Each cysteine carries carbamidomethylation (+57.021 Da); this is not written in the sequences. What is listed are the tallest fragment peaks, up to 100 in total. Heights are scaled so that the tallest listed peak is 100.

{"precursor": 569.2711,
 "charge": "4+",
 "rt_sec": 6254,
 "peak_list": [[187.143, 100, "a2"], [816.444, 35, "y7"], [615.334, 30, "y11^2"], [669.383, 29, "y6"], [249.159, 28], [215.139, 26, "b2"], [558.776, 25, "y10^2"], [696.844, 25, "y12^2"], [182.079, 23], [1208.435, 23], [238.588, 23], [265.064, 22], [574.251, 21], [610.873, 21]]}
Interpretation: TLASYADCYINDAFGTAHRK
Confidence: fairly confident
Theoretical neutral mass: 2273.0535 Da
Error: +0.8 ppm
Explained intensity: 63%
Bond coverage: 6 of 19
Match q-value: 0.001
Order not shown by the fragments: T1-L2, A3-C8, N11-A13, G15-K20

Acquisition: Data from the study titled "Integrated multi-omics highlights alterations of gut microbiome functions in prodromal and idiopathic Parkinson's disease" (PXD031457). Sample conditions: organism: human gut metagenome; material: feces. Cleaved with trypsin. Data were collected on Q Exactive HF.